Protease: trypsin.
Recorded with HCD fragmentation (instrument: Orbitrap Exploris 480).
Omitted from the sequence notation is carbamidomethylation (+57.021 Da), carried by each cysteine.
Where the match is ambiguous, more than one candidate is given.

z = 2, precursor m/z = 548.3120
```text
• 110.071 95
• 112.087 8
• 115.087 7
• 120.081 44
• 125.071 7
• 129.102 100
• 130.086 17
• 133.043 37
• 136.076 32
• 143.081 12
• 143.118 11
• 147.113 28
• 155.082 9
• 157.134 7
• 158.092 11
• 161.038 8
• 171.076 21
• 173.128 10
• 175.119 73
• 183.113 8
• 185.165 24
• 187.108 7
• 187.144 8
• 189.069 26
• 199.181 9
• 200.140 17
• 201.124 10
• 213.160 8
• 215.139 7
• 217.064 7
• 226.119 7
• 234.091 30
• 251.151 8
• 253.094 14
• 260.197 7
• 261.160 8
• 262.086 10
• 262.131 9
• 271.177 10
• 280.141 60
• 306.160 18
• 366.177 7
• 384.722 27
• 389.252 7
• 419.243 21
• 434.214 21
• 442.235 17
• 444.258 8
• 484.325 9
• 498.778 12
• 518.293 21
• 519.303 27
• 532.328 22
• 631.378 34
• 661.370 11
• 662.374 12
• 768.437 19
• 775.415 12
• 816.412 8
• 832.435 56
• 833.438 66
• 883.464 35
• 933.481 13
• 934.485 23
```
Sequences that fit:
1) VLDHLETLR, probability 99%
Modified residues: none | Molecular formula: C48H82N14O15 | Calculated mass: 1094.6084 Da | Matched intensity: 31% | Bonds covered: 7 of 8 | Neutral mass: 1094.609 Da | Cleavage: one end was not made by the enzyme | Order taken from the database: T7-L8
Ion assignments: immonium H at 110.071, y1 at 175.119, y7 at 883.464, y5 at 631.378, y6²⁺ at 384.722, a2 at 185.165, y4 at 518.293, y6 at 768.437, y7²⁺ at 442.235, y8²⁺ at 498.778, y1-NH3 at 158.092, y2-NH3 at 271.177, immonium R-NH3 at 112.087, b2 at 213.160, y3 at 389.252, internal LDH at 366.177